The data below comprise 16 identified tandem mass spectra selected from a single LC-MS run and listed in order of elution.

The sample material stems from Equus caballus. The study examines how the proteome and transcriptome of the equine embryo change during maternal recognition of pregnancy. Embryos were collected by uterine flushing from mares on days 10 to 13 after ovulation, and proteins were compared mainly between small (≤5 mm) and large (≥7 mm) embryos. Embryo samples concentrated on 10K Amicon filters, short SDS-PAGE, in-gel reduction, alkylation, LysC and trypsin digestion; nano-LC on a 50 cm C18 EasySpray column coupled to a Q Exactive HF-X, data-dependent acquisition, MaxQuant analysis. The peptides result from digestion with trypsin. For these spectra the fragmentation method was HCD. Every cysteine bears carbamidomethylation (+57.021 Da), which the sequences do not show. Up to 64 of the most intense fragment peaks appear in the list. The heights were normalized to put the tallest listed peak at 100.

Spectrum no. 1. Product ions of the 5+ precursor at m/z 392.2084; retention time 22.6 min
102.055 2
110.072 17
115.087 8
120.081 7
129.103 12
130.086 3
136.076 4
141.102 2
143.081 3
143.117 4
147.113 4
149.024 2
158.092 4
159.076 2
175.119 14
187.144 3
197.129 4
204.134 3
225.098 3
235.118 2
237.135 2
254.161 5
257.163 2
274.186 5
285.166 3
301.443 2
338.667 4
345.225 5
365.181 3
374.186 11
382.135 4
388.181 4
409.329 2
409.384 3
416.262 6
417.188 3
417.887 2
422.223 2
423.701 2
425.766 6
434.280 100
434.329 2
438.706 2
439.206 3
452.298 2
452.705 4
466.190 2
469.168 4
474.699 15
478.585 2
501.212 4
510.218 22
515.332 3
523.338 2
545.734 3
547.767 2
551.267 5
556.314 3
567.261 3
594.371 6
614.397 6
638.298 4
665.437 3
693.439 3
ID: AAGRHESHEDPRVVAAVR
Chance of being right: 99%
Other possibilities: none
Chemical formula: C81H133N31O26
Mass error: +0.9 ppm
Explained intensity: 57%
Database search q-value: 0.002
Neutral mass: 1956.006 Da
Peak assignments: Imm-E (102.055); Imm-H (110.072); a2 (115.087); b2 (143.081); y1-NH3 (158.092); y1 (175.119); internal SH (225.098); internal PR (254.161); y2-NH3 (257.163); y2 (274.186); internal AGR (285.166); y3 (345.225); internal HED (382.135); y4 (416.262); internal AGRH (422.223); b8^2+ (423.701); y8-NH3^2+ (425.766); y8^2+ (434.280); internal PRVV (452.298); internal SHED (469.168); y5 (515.332); internal PRVVA (523.338); b10^2+ (545.734); y10^2+ (556.314); internal PRVVAA (594.371); y6 (614.397)

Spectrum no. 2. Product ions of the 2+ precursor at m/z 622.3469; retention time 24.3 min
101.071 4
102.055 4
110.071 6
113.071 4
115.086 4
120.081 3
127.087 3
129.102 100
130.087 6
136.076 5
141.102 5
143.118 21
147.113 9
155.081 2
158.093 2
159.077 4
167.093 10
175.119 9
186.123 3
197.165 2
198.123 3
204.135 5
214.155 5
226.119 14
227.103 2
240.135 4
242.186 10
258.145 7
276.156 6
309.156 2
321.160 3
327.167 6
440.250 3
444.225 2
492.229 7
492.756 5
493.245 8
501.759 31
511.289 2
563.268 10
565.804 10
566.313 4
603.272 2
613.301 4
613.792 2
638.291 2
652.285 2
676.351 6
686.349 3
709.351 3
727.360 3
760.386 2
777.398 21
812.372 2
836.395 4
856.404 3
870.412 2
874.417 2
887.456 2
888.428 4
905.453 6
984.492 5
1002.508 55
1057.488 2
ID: IKPQTLASEEK
Chance of being right: 99%
Other possibilities: none
Chemical formula: C54H94N14O19
Mass error: -2.2 ppm
Explained intensity: 71%
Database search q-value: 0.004
Neutral mass: 1242.679 Da
Peak assignments: Imm-Q (101.071); Imm-E (102.055); y1-H2O (129.102); y1-NH3 (130.087); y1 (147.113); internal AS (159.077); internal PQ-CO (198.123); internal PQ (226.119); b2 (242.186); y2-H2O (258.145); y2 (276.156); internal PQT-H2O (309.156); internal PQT (327.167); internal PQTL (440.250); y8-H2O^2+ (444.225); y4 (492.229); y9-H2O^2+ (492.756); y9-NH3^2+ (493.245); y9^2+ (501.759); internal PQTLA (511.289); y5 (563.268); y10^2+ (565.804); y6 (676.351); y7 (777.398); y8-NH3 (888.428); y8 (905.453); y9-H2O (984.492); y9 (1002.508)

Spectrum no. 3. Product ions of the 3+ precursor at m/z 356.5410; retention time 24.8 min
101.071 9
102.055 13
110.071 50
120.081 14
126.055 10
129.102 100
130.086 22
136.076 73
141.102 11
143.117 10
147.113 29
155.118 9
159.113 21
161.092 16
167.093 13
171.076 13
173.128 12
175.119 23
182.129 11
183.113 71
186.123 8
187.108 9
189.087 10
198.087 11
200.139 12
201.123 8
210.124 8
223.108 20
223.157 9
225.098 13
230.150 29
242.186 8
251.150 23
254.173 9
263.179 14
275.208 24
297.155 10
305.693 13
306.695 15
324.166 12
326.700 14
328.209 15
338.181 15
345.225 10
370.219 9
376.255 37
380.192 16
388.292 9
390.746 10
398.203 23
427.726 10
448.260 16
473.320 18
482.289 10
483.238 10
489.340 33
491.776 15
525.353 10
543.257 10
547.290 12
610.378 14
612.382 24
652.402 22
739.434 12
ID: QVTSYLTKK
Chance of being right: 99%
Other possibilities: none
Chemical formula: C48H82N12O15
Mass error: -1.0 ppm
Explained intensity: 35%
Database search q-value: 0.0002
Neutral mass: 1066.601 Da
Peak assignments: a1 (101.071); y1-H2O (129.102); y1-NH3 (130.086); Imm-Y (136.076); y1 (147.113); a2 (200.139); b2-H2O (210.124); y2 (275.208); y6^2+ (370.219); y3 (376.255); b4-H2O (398.203); y4 (489.340); y5 (652.402); y6 (739.434)

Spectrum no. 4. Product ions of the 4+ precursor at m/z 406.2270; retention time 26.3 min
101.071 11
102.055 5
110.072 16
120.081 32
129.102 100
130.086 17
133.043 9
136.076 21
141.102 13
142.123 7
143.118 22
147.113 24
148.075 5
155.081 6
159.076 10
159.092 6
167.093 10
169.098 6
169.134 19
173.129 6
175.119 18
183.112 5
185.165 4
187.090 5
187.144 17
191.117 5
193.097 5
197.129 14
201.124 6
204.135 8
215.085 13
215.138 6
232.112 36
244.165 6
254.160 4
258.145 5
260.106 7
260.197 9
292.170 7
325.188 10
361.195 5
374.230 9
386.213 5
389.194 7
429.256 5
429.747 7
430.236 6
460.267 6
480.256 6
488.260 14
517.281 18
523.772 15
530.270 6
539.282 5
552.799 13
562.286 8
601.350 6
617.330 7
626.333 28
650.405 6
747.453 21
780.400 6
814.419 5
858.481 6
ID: CVYKPVQPGPHVIK
Chance of being right: 90%
Other possibilities: none
Chemical formula: C75H120N20O18S
Mass error: -1.3 ppm
Explained intensity: 45%
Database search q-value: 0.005
Neutral mass: 1620.879 Da
Peak assignments: Imm-Q (101.071); Imm-H (110.072); y1-H2O (129.102); y1-NH3 (130.086); a1 (133.043); Imm-Y (136.076); y1 (147.113); a2 (232.112); b2 (260.106); y2 (260.197); internal PVQ (325.188); y7^2+ (374.230); internal PGPH (389.194); y8-NH3^2+ (429.747); internal PGPHV (488.260); internal PGPHVI (601.350); y6 (650.405); y7 (747.453); y8-NH3 (858.481)

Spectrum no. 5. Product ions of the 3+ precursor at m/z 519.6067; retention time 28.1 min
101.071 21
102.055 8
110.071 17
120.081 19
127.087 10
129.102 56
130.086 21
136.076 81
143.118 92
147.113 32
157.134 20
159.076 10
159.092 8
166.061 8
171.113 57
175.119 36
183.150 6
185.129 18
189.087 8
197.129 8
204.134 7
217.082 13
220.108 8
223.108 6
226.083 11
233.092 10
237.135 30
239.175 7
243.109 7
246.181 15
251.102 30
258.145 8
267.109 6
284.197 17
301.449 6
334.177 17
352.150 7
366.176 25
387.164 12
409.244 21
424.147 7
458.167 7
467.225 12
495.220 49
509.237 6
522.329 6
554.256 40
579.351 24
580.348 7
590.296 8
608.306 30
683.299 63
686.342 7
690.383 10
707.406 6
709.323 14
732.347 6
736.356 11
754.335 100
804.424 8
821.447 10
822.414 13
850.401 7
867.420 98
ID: VHEELQNQGLYVK
Chance of being right: 99%
Other possibilities: none
Chemical formula: C69H109N19O22
Mass error: -0.8 ppm
Explained intensity: 40%
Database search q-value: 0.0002
Neutral mass: 1555.798 Da
Peak assignments: Imm-Q (101.071); Imm-E (102.055); Imm-H (110.071); y1-H2O (129.102); y1-NH3 (130.086); Imm-Y (136.076); y1 (147.113); b2 (237.135); y2 (246.181); internal GLY (334.177); b3 (366.176); y3 (409.244); a4 (467.225); b4 (495.220); b9-H2O^2+ (509.237); y4 (522.329); y5 (579.351); b5-H2O (590.296); b5 (608.306); y6-NH3 (690.383); y6 (707.406); b6 (736.356); y7-NH3 (804.424); y7 (821.447); a7 (822.414); b7 (850.401)

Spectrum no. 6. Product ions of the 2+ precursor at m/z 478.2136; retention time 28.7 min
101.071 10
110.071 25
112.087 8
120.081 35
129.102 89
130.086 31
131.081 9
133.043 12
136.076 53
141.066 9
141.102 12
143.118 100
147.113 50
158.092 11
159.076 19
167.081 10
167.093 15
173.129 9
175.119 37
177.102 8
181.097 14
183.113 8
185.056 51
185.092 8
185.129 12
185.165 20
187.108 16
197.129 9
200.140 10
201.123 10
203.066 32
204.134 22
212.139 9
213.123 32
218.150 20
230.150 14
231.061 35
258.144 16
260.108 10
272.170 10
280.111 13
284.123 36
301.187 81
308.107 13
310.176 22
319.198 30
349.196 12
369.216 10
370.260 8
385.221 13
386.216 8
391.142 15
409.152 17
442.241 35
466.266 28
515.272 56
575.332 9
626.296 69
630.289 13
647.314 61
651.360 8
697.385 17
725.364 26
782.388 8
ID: DDVCFTAK
Chance of being right: 99%
Other possibilities: none
Chemical formula: C40H62N10O15S
Mass error: +1.0 ppm
Explained intensity: 39%
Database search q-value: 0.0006
Neutral mass: 954.413 Da
Peak assignments: Imm-F (120.081); y1-H2O (129.102); y1-NH3 (130.086); Imm-C(cam) (133.043); y1 (147.113); y2-H2O (200.140); y2-NH3 (201.123); a2 (203.066); y2 (218.150); b2 (231.061); y3-H2O (301.187); y3 (319.198); internal CFT-H2O (391.142); internal CFT (409.152); y4 (466.266); y5 (626.296); y6 (725.364)

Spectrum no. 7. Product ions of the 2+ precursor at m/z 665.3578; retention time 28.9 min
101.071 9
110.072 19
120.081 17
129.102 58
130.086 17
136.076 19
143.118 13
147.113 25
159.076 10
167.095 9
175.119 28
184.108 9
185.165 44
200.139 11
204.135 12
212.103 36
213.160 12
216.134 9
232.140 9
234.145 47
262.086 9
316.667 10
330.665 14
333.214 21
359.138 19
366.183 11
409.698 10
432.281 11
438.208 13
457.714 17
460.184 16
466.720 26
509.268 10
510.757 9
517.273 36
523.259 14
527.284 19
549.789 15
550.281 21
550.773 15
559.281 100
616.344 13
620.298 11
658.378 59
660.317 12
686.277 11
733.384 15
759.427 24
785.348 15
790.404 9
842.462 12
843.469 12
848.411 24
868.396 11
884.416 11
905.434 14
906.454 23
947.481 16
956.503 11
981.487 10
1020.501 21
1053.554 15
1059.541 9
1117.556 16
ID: LVPNM(ox)TPEVVSK
Chance of being right: 99%
Other possibilities: none
Chemical formula: C58H100N14O19S
Mass error: +0.0 ppm
Explained intensity: 54%
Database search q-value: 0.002
Neutral mass: 1328.701 Da
Peak assignments: y1-H2O (129.102); y1-NH3 (130.086); y1 (147.113); a2 (185.165); b2 (213.160); y2-H2O (216.134); y2 (234.145); y3 (333.214); internal PNM(ox) (359.138); y4 (432.281); internal PNM(ox)T (460.184); y9^2+ (510.757); y10-CH4SO^2+ (527.284); y10-H2O^2+ (550.281); y10-NH3^2+ (550.773); y10^2+ (559.281); y6 (658.378); internal PNM(ox)TPE (686.277); y7 (759.427); y8-CH4SO (842.462); y8-CH4SO isotope (843.469); y8 (906.454); y9-CH4SO (956.503); y9 (1020.501); y10-CH4SO (1053.554); y10 (1117.556)

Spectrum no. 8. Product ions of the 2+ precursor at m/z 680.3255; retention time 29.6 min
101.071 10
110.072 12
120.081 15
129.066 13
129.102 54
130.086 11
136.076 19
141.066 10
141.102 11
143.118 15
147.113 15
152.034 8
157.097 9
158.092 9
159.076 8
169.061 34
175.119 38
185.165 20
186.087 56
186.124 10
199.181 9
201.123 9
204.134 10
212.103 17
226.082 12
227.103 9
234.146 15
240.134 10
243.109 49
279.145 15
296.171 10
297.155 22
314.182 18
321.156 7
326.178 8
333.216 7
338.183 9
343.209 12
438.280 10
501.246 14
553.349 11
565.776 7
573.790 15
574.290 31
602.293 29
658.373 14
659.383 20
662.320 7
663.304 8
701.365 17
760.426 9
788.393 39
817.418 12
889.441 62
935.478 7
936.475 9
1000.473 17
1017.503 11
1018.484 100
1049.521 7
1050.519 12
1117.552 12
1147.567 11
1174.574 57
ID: GQGVETSVTYYR
Chance of being right: 90%
Other possibilities: none
Chemical formula: C59H90N16O21
Mass error: -7.5 ppm
Explained intensity: 56%
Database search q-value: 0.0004
Neutral mass: 1358.636 Da
Peak assignments: Imm-Q (101.071); internal GV-CO (129.102); Imm-Y (136.076); internal GV (157.097); a2 (158.092); b2-NH3 (169.061); y1 (175.119); b2 (186.087); internal VT (201.123); b3-NH3 (226.082); b3 (243.109); y2-NH3 (321.156); y2 (338.183); y3 (501.246); y4 (602.293); y5 (701.365); y6 (788.393); y7 (889.441); y8-H2O (1000.473); y8 (1018.484); y9 (1117.552); y10 (1174.574)

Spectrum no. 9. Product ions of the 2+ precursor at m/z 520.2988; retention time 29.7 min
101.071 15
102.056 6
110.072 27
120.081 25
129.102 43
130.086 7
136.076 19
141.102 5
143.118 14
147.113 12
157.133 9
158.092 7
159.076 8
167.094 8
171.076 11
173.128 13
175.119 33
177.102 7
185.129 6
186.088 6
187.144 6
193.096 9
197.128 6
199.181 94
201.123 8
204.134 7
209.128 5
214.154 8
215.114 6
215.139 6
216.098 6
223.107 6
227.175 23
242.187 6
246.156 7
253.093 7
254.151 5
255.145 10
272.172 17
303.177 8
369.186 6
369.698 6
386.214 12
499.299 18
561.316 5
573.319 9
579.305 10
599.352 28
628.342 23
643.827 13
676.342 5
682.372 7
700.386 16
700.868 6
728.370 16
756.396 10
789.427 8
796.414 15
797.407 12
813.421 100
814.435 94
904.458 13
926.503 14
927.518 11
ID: LLGQEINPR
Chance of being right: 99%
Other possibilities: none
Chemical formula: C45H78N14O14
Mass error: +0.8 ppm
Explained intensity: 40%
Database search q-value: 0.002
Neutral mass: 1038.583 Da
Peak assignments: Imm-Q (101.071); Imm-E (102.056); y1-NH3 (158.092); y1 (175.119); a2 (199.181); b2 (227.175); y2-NH3 (255.145); y2 (272.172); y3-NH3 (369.186); y6-H2O^2+ (369.698); y3 (386.214); y4 (499.299); y5 (628.342); y6 (756.396); y7 (813.421); y8 (926.503)

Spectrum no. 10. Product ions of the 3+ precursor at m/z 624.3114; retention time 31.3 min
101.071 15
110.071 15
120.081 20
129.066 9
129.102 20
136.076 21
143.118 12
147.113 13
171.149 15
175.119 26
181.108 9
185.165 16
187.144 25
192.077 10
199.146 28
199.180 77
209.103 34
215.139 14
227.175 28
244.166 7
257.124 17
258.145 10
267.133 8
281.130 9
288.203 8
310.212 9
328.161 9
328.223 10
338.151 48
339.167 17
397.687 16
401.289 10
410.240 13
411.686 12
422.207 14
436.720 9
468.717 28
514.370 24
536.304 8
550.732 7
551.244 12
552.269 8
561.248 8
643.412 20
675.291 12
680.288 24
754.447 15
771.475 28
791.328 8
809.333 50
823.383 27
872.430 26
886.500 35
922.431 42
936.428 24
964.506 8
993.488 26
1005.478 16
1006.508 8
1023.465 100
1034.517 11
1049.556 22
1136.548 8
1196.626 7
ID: AHNTHNFYDQELILR
Chance of being right: 99%
Other possibilities: none
Chemical formula: C83H123N25O25
Mass error: +0.1 ppm
Explained intensity: 33%
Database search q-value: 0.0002
Neutral mass: 1869.912 Da
Peak assignments: Imm-Q (101.071); Imm-H (110.071); Imm-F (120.081); Imm-Y (136.076); y1 (175.119); a2 (181.108); b2 (209.103); b5^2+ (281.130); y2 (288.203); b6^2+ (338.151); y3 (401.289); b7^2+ (411.686); y4 (514.370); b9^2+ (550.732); b5 (561.248); y5 (643.412); b6 (675.291); y6-NH3 (754.447); y6 (771.475); y7 (886.500); y8 (1049.556); y9 (1196.626)

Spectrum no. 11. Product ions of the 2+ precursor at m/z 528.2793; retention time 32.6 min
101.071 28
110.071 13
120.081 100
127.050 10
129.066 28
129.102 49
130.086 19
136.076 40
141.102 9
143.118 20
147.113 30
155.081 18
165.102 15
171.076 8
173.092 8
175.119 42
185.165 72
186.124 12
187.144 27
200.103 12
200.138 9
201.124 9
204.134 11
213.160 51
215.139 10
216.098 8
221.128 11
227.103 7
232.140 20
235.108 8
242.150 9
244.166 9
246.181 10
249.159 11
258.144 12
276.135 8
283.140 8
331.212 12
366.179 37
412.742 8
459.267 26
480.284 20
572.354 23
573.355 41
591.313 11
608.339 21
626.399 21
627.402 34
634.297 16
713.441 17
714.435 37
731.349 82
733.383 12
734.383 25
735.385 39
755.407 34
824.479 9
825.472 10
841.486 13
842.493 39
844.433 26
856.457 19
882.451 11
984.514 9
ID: AGATFQSFVK
Chance of being right: 99%
Other possibilities: none
Chemical formula: C49H74N12O14
Mass error: -0.7 ppm
Explained intensity: 28%
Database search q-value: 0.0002
Neutral mass: 1054.544 Da
Peak assignments: a2 (101.071); Imm-F (120.081); b2 (129.066); y1-H2O (129.102); y1-NH3 (130.086); y1 (147.113); b3 (200.103); y2 (246.181); b4-H2O (283.140); y4 (480.284); y5-NH3 (591.313); y5 (608.339); y6 (755.407); y7 (856.457); y9 (984.514)

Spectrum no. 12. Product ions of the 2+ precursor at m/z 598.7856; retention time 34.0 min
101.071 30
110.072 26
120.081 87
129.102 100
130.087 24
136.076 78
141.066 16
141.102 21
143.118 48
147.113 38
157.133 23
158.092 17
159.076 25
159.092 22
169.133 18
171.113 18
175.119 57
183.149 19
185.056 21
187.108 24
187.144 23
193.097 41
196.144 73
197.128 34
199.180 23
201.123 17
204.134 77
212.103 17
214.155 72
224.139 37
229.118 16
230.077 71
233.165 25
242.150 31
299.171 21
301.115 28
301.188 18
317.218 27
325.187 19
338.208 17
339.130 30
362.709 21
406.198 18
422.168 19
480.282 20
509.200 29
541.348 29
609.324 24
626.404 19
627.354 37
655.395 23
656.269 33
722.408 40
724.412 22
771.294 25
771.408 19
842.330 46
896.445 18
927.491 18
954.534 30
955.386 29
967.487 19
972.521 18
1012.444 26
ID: QLLADFSCDK
Chance of being right: 99%
Other possibilities: none
Chemical formula: C51H81N13O18S
Mass error: +1.9 ppm
Explained intensity: 29%
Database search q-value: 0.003
Neutral mass: 1195.557 Da
Peak assignments: a1 (101.071); Imm-F (120.081); y1-H2O (129.102); y1-NH3 (130.087); y1 (147.113); a2 (214.155); b2-H2O (224.139); b2 (242.150); b3-NH3 (338.208); y3 (422.168); y4 (509.200); y5 (656.269); y6 (771.294); y7 (842.330)

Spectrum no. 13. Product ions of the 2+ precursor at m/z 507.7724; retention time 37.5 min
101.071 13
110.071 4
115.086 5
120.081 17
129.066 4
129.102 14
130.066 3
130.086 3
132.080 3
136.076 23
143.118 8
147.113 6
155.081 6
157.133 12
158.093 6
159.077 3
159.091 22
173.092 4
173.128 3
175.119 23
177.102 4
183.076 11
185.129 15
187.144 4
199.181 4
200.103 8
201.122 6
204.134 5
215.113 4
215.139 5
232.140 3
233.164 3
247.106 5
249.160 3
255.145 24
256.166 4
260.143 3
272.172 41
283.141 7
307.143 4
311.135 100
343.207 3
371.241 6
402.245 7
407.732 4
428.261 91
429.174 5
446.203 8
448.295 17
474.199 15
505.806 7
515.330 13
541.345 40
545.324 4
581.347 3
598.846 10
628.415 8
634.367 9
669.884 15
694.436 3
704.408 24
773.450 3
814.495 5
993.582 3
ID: (pyro)-QAQYLGVPR
Chance of being right: 99%
Other possibilities: none
Chemical formula: C46H71N13O13
Mass error: +0.8 ppm
Explained intensity: 60%
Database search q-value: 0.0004
Neutral mass: 1013.530 Da
Peak assignments: Imm-Q (101.071); Imm-Y (136.076); a2 (155.081); y1-NH3 (158.093); y1 (175.119); b2 (183.076); internal AQ (200.103); y2-NH3 (255.145); y2 (272.172); a3 (283.141); b3 (311.135); y3 (371.241); y4 (428.261); a4 (446.203); b4 (474.199); y5 (541.345); y6 (704.408)

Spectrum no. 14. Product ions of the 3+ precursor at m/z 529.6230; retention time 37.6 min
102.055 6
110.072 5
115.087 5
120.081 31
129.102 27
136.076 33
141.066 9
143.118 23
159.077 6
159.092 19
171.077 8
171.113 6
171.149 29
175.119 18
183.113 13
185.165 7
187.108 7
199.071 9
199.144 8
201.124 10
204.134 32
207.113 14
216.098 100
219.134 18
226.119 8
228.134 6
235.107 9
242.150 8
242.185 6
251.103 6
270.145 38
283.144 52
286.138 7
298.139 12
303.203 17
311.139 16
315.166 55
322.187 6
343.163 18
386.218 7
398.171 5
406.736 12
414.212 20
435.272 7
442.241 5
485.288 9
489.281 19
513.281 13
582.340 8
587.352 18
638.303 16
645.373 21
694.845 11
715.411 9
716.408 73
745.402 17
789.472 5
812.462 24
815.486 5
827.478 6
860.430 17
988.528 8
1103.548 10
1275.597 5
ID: AYVAVDGVPQGILER
Chance of being right: 90%
Other possibilities: none
Chemical formula: C71H115N19O22
Mass error: +0.5 ppm
Explained intensity: 14%
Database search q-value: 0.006
Neutral mass: 1585.847 Da
Peak assignments: Imm-E (102.055); Imm-Y (136.076); y1 (175.119); a2 (207.113); b2 (235.107); y7^2+ (406.736); y5 (587.352); y6 (715.411); y7 (812.462)

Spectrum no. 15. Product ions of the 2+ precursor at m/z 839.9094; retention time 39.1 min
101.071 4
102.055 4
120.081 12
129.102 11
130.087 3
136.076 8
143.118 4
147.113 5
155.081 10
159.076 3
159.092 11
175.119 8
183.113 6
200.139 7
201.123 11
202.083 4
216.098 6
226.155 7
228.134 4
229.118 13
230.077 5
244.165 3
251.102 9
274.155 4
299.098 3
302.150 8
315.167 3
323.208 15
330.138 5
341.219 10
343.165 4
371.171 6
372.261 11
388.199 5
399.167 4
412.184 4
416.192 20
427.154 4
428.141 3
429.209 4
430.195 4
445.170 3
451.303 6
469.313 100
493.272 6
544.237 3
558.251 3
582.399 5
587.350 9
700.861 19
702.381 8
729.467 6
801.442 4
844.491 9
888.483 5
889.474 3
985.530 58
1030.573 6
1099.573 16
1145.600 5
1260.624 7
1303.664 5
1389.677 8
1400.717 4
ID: DYPGFNPSVDAEVIR
Chance of being right: 99%
Other possibilities: none
Chemical formula: C75H111N19O25
Mass error: +2.6 ppm
Explained intensity: 35%
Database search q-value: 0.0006
Neutral mass: 1677.804 Da
Peak assignments: Imm-E (102.055); Imm-F (120.081); Imm-Y (136.076); y1 (175.119); a2 (251.102); internal PGF (302.150); internal PGFN (416.192); y9^2+ (493.272); y5 (587.350); y13^2+ (700.861); y6 (702.381); y7 (801.442); y8 (888.483); y9 (985.530); y10 (1099.573); y12 (1303.664); y13 (1400.717)

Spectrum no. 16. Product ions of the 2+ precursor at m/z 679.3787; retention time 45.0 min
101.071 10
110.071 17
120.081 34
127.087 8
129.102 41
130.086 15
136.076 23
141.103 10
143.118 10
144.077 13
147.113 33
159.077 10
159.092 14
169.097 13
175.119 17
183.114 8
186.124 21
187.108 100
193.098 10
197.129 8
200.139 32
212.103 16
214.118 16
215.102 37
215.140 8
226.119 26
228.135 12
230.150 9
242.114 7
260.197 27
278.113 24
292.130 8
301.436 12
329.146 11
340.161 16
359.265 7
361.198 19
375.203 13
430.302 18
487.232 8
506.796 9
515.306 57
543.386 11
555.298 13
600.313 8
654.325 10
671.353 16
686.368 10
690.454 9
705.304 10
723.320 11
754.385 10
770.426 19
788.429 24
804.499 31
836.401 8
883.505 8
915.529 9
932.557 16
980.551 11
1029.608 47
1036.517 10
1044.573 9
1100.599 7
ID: DVNPQNFLAVLK
Chance of being right: 99%
Other possibilities: none
Chemical formula: C62H100N16O18
Mass error: +2.0 ppm
Explained intensity: 59%
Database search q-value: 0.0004
Neutral mass: 1356.743 Da
Peak assignments: Imm-Q (101.071); Imm-F (120.081); y1-H2O (129.102); y1-NH3 (130.086); y1 (147.113); internal VN-CO (186.124); a2 (187.108); internal NP (212.103); internal VN (214.118); b2 (215.102); internal PQ (226.119); y2 (260.197); b3 (329.146); internal NPQ (340.161); y3 (359.265); internal NFL (375.203); y4 (430.302); internal PQNF (487.232); y9-NH3^2+ (506.796); y9^2+ (515.306); y5 (543.386); internal PQNFL (600.313); internal PQNFLA (671.353); y6 (690.454); y7 (804.499); y8-NH3 (915.529); y8 (932.557); y9 (1029.608)